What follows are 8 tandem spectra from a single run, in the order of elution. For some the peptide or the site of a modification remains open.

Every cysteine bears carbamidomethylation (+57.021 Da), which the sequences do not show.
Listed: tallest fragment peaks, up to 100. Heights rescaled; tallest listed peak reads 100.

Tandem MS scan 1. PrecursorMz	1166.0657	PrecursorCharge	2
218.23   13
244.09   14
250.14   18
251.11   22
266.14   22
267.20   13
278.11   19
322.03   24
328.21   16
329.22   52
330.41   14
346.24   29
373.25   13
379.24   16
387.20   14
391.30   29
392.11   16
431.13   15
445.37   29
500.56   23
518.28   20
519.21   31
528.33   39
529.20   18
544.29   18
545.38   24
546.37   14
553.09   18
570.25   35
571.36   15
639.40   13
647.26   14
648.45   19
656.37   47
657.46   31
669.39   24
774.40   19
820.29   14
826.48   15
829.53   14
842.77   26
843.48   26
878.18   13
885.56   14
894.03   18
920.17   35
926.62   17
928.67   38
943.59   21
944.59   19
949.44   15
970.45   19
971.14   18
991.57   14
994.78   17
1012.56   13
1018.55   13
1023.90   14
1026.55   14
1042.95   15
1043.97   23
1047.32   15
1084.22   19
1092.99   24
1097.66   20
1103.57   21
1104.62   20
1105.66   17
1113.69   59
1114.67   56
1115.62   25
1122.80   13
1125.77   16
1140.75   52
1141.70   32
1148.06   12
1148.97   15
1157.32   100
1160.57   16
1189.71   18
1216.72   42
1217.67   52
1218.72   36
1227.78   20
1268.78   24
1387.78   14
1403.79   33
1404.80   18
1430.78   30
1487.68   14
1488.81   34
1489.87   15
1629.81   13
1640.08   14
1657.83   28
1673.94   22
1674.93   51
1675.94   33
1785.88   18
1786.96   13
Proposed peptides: {"NYLHQWTCLPDQN[Deamidated]DVVQAK as its M+1 isotope": "85%", "NYLHQWTCLPDQ[Deamidated]NDVVQAK as its M+1 isotope": "5%"}
Bonds covered: 13 of 18; Neutral mass: 2330.117 Da (M+1 peak)
Interpreted peaks for the first candidate: y2 218.23, a2 250.14, b2 278.11, y3-H2O 328.21, y3 346.24, b3-H2O 373.25, b3 391.30, y4 445.37, b4 528.33, b4 M+1 529.20, y5 544.29, b5-NH3 639.40, b5 656.37, y7 774.40, y8-NH3 885.56, b7 943.59, b8 1103.57, y10 1114.67, y10 M+1 1115.62, b9 1216.72, y11 1227.78, y12 1387.78, y13 1488.81, y13 M+1 1489.87, y14-NH3 1657.83, y14 1674.93, y14 M+1 1675.94, y15-NH3 1785.88, y15-NH3 M+1 1786.96

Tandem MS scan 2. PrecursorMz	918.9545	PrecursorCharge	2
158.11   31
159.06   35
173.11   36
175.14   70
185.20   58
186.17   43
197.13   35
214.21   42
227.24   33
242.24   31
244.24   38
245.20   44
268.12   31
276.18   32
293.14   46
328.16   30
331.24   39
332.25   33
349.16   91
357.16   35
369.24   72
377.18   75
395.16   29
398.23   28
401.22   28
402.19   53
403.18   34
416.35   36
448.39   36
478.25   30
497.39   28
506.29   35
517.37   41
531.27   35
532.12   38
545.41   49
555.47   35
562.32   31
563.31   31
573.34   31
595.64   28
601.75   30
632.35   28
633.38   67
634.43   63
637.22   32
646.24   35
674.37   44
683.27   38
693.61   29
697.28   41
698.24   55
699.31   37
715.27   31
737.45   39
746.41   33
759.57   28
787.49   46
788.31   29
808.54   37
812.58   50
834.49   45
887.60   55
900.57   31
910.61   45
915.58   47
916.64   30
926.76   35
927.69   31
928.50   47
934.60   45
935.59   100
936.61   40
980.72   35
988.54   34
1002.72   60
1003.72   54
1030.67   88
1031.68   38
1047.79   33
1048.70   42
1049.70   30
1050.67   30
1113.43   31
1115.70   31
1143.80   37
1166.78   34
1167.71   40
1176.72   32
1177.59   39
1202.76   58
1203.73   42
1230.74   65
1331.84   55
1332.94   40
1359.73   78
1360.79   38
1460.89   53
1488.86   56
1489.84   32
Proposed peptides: no confident match
Neutral mass: 1835.894 Da

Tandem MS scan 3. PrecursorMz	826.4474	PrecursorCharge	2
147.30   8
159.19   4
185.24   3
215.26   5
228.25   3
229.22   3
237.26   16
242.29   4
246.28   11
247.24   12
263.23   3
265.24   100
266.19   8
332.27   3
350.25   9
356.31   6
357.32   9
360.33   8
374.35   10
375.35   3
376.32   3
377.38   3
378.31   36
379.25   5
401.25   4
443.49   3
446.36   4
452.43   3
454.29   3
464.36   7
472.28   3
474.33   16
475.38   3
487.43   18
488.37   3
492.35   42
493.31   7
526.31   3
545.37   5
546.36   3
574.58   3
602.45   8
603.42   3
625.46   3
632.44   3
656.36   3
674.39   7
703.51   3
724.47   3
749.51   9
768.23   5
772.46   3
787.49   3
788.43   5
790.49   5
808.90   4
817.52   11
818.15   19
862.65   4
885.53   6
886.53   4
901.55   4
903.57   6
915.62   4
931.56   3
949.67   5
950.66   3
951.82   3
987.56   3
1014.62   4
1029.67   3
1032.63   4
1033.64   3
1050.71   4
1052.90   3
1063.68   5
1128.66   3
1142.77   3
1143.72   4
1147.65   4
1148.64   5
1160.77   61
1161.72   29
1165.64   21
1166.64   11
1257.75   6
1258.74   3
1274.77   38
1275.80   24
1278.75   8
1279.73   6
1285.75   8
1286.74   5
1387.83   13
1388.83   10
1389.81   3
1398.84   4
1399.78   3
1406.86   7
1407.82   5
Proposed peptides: {"[Formyl]-VHINPNSLFDIQVK": "85%"}
Precursor error: +4.4 ppm; Bonds covered: 12 of 13; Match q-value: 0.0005; Neutral mass: 1650.880 Da
Interpreted peaks: y1 147.30, y2-H2O 228.25, a2 237.26, y2 246.28, b2-H2O 247.24, b2 265.24, a3 350.25, y3-H2O 356.31, y3-NH3 357.32, b3-H2O 360.33, y3 374.35, y3 M+1 375.35, b3 378.31, b3 M+1 379.25, a4 464.36, b4-H2O 474.33, y4 487.43, y4 M+1 488.37, b4 492.35, b4 M+1 493.31, y5 602.45, y5 M+1 603.42, b6 703.51, y6 749.51, b7-H2O 772.46, b7 790.49, precursor-H2O(2+) 817.52, y7 862.65, b8-H2O 885.53, b8 903.57, y8-H2O 931.56, y8 949.67, y8 M+1 950.66, b9-H2O 1032.63, b9 1050.71, y9 1063.68, y10-H2O 1142.77, y10-NH3 1143.72, b10-H2O 1147.65, b10-NH3 1148.64, y10 1160.77, y10 M+1 1161.72, b10 1165.64, b10 M+1 1166.64, y11-NH3 1257.75, y11-NH3 M+1 1258.74, y11 1274.77, y11 M+1 1275.80, b11 1278.75, b11 M+1 1279.73, y12 1387.83, b12 1406.86, b12 M+1 1407.82

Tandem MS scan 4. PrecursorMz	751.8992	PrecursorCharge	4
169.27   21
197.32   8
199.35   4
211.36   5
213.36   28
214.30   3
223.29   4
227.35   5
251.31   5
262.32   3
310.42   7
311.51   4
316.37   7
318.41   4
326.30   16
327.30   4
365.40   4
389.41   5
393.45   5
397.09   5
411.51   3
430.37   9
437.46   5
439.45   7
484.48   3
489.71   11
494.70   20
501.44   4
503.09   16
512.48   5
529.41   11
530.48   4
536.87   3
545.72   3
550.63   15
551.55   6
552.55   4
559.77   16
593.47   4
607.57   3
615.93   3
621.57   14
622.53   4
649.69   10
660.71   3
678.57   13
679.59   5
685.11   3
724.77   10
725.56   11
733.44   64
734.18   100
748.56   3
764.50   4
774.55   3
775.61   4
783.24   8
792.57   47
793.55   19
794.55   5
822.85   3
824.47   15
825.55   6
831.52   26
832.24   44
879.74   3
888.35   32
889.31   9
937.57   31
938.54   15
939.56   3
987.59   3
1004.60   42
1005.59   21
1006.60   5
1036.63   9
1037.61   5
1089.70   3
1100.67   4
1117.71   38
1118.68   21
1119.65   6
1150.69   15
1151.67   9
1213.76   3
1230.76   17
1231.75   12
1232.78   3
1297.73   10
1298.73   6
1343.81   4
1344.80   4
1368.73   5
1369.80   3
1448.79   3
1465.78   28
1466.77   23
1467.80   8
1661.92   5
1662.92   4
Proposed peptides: {"HIADLAGNPDLILPVPAFNVIN[Ammonia-loss]GGSHAGNK": "55%", "HIADLAGNPDLILPVPAFNVINGGSHAGN[Ammonia-loss]K": "10%"}
The fragments leave the site open.
Neutral mass: 3003.568 Da
Interpreted peaks for the first candidate: a2 223.29, b2 251.31, y3 318.41, y4 389.41, b4 437.46, y15(3+) 489.71, b10(2+) 503.09, b11(2+) 559.77, a6 593.47, b12(2+) 615.93, b6 621.57, b6 M+1 622.53, y13(2+) 649.69, b7 678.57, b7 M+1 679.59, y15(2+) 733.44, a8 764.50, y16(2+) 783.24, b8 792.57, b8 M+1 793.55, y9 824.47, y9 M+1 825.55, y17(2+) 831.52, y18(2+) 888.35, y10 937.57, y10 M+1 938.54, b10-NH3 987.59, b10 1004.60, b10 M+1 1005.59, y11 1036.63, y11 M+1 1037.61, a11 1089.70, b11-NH3 1100.67, b11 1117.71, b11 M+1 1118.68, y12 1150.69, y12 M+1 1151.67, b12-NH3 1213.76, b12 1230.76, b12 M+1 1231.75, y13 1297.73, y13 M+1 1298.73, b13 1343.81, y14 1368.73, y14 M+1 1369.80, y15-NH3 1448.79, y15 1465.78, y15 M+1 1466.77, y17 1661.92, y17 M+1 1662.92

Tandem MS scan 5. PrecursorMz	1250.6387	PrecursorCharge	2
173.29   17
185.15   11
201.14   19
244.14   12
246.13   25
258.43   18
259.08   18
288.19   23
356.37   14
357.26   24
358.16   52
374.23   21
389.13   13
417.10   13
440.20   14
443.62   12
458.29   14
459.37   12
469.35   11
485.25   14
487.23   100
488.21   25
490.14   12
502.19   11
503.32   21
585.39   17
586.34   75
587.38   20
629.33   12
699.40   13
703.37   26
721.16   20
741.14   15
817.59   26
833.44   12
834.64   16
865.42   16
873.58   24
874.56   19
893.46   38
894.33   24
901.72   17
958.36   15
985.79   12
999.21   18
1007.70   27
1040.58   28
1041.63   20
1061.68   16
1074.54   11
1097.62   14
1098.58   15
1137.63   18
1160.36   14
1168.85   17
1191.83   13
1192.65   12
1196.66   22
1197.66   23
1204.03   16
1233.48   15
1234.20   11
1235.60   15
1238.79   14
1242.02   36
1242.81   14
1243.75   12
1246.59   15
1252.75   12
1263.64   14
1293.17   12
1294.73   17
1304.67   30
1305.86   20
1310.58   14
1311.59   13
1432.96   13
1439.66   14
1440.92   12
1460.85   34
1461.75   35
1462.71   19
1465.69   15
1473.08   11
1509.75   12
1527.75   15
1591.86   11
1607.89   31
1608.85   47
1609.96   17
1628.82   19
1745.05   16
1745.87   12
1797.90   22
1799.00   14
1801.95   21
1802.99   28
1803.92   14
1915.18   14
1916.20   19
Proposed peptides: {"[Formyl]-TVEEVLGHFGVNESTGLSLEQVK": "90%"}
Precursor error: +5.4 ppm; Bonds covered: 16 of 22; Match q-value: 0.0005; Neutral mass: 2499.263 Da
Interpreted peaks: a2 201.14, y2 246.13, y3-NH3 357.26, b3 358.16, y3 374.23, b4 487.23, b4 M+1 488.21, y4 503.32, b5 586.34, b5 M+1 587.38, b6 699.40, y6 703.37, a8 865.42, y8 873.58, b8 893.46, b8 M+1 894.33, y17(2+) 901.72, y19(2+) 1007.70, b9 1040.58, b9 M+1 1041.63, y10 1061.68, b10 1097.62, b11 1196.66, precursor-H2O(2+) 1242.02, y12 1304.67, y12 M+1 1305.86, b12 1310.58, b12 M+1 1311.59, b13 1439.66, y14 1460.85, y14 M+1 1461.75, b14-NH3 1509.75, y15 1607.89, y16 1745.05, y16 M+1 1745.87, b17 1797.90, b17 M+1 1799.00, y17 1801.95, y17 M+1 1802.99

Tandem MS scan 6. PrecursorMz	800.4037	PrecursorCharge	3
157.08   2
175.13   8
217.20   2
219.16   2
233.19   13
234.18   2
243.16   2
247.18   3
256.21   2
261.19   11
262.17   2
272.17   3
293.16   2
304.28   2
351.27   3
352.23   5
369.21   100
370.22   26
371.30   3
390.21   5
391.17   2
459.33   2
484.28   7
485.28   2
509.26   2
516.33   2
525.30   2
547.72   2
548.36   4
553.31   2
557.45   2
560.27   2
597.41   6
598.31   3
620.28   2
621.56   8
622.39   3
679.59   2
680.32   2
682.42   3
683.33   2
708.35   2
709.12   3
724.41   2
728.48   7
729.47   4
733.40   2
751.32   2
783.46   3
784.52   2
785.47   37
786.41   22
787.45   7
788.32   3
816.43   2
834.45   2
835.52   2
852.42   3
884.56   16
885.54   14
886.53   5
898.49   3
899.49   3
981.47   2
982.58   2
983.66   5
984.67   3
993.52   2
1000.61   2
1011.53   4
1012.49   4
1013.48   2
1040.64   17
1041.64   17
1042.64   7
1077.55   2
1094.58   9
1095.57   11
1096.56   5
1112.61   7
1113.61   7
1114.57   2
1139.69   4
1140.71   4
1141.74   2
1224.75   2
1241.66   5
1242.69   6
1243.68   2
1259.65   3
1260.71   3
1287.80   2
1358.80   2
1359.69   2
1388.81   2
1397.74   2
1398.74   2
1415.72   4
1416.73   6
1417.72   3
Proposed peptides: {"FLEYETDLTFVGVVGMLDPPR as its M+1 isotope": "80%"}
Neutral mass: 2398.189 Da (M+1 peak)
Interpreted peaks: y1 175.13, a2 233.19, b2 261.19, y2 272.17, y3-H2O 351.27, y3-NH3 352.23, y3 369.21, y3 M+1 370.22, b3 390.21, y4 484.28, y4 M+1 485.28, b4 553.31, y5 597.41, y5 M+1 598.31, b5 682.42, y6 728.48, y6 M+1 729.47, b6 783.46, b6 M+1 784.52, y7 785.47, y7 M+1 786.41, y8 884.56, b7 898.49, y9 983.66, y9 M+1 984.67, b8 1011.53, y10 1040.64, b9-H2O 1094.58, b9-NH3 1095.57, b9-NH3 M+1 1096.56, b9 1112.61, y11 1139.69, b10-H2O 1241.66, b10 1259.65, b10 M+1 1260.71, b12-H2O 1397.74, b12-H2O M+1 1398.74, b12 1415.72

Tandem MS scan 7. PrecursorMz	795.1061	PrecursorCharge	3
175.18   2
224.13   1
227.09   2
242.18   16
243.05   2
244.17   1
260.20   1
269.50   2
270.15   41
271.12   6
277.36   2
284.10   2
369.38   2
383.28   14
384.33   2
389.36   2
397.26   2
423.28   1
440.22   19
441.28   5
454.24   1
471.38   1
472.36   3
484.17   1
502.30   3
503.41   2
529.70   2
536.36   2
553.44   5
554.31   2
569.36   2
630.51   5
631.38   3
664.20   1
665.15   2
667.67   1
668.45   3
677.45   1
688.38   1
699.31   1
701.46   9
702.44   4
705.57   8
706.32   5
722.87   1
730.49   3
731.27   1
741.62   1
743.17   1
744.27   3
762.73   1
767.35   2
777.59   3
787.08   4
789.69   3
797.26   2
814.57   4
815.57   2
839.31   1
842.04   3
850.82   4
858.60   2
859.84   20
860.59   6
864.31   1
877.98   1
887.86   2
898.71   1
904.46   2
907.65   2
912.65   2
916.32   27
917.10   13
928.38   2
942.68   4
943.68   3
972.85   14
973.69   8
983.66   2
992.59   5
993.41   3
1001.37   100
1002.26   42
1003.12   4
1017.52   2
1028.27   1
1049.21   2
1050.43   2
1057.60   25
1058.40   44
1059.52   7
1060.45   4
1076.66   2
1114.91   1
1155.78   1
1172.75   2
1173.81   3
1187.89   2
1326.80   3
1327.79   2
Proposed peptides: {"[Formyl]-AGLLGLLEEMRDDKLAQLITR": "80%"}
Neutral mass: 2382.296 Da
Interpreted peaks: y1 175.18, a3 242.18, b3 270.15, b4 383.28, b4 M+1 384.33, b5 440.22, b5 M+1 441.28, y4 502.30, b6 553.44, b6 M+1 554.31, y5 630.51, y6 701.46, y6 M+1 702.44, y18(3+) 705.57, y12(2+) 730.49, y7 814.57, y7 M+1 815.57, b15(2+) 842.04, y14(2+) 859.84, y15(2+) 916.32, y8 942.68, y8 M+1 943.68, y16(2+) 972.85, y17(2+) 1001.37, y9 or y18(2+) 1057.60, b12 1326.80, b12 M+1 1327.79

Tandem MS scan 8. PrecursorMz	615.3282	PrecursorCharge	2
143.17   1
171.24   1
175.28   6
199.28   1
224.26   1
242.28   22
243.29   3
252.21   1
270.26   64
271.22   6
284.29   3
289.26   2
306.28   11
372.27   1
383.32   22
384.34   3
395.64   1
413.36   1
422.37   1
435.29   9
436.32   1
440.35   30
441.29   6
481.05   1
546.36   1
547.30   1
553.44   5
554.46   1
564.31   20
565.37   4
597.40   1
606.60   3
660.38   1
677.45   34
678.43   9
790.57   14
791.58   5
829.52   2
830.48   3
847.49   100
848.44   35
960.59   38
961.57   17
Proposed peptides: {"[Formyl]-AGLLGLLEEMR": "85%"}
Precursor error: -5.5 ppm; Bonds covered: 8 of 10; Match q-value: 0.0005; Neutral mass: 1228.642 Da
Interpreted peaks: y1 175.28, a3 242.28, b3 270.26, y2 306.28, b4 383.32, b4 M+1 384.34, b5-H2O 422.37, y3 435.29, y3 M+1 436.32, b5 440.35, b5 M+1 441.29, b6 553.44, b6 M+1 554.46, y4 564.31, y4 M+1 565.37, precursor-H2O(2+) 606.60, y5 677.45, y5 M+1 678.43, y6 790.57, y6 M+1 791.58, y7-NH3 830.48, y7 847.49, y7 M+1 848.44, y8 960.59, y8 M+1 961.57

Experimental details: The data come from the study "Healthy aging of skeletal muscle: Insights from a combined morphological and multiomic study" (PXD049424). The sample originates from Homo sapiens. Label-free proteomic profiling of healthy human skeletal muscle biopsies from two groups, to describe molecular differences in muscle under physiological conditions. The proteomes of the two groups were compared as part of a combined morphological, transcriptomic and proteomic study. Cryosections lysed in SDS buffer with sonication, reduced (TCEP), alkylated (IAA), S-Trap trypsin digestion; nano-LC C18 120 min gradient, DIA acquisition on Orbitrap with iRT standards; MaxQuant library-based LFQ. Sample details: material: skeletal muscle biopsy; clinical group: healthy (no neuromuscular disorder); extract: whole tissue protein lysate, tryptic digest. Enzymatic digestion was performed using trypsin. Measured on Orbitrap Fusion Lumos (HCD). Fragment m/z values are accurate only to about 0.5.